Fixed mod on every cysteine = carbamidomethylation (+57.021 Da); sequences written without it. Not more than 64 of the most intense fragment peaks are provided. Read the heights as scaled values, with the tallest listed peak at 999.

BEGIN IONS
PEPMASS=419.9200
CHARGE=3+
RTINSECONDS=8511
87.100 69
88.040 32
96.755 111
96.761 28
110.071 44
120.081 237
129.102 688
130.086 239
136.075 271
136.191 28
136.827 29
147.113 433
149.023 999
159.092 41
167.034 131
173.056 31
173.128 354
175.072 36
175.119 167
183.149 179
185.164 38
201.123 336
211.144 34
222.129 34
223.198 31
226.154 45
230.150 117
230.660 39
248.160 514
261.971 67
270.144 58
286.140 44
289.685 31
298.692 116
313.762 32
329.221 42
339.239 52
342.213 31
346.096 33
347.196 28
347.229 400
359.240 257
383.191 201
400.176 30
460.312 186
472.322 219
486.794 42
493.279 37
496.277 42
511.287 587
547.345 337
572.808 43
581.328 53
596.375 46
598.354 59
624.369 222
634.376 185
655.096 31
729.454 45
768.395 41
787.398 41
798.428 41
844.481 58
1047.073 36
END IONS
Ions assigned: 147.113: y1 +K, 248.160: y2 +T, 347.229: y3 +V, 460.312: y4 +I, 230.660: y4++, 547.345: y5 +S, 634.376: y6 +S, 226.154: b2 +KP, 339.239: b3 +I, 511.287: b5 +GD, 624.369: b6 +L, 798.428: b8 +SS, 129.102: y1-H2O, 130.086: y1-NH3, 230.150: y2-H2O, 329.221: y3-H2O, 729.454: y7-H2O, 844.481: y8-H2O, 493.279: b5-H2O, 347.196: b7-H2O++, 596.375: a6, 286.140: internal-IGD, 383.191: internal-PIGD, 496.277: internal-PIGDL, 88.040: Imm-D
Match: KPIGDLSSIVTK
Reliability: 99%
Other possibilities: none found
Chemical formula: C56H100N14O18; Matched intensity: 51%; Backbone bonds with an ion: 9 of 11; From protein: Trehalase (TRIADDRAFT_64009, B3RZE8); Position in protein: 323-334; Precursor neutral mass: 1256.738 Da; Order not shown by the fragments: K1-P2, G4-D5

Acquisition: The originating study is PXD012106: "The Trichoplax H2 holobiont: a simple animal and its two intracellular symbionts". The sample material stems from Trichoplax sp. H2. Experimental condition: material: whole animals. The peptides come from proteins digested with trypsin. The peptide ions were fragmented by HCD; the mass spectrometer was Q Exactive.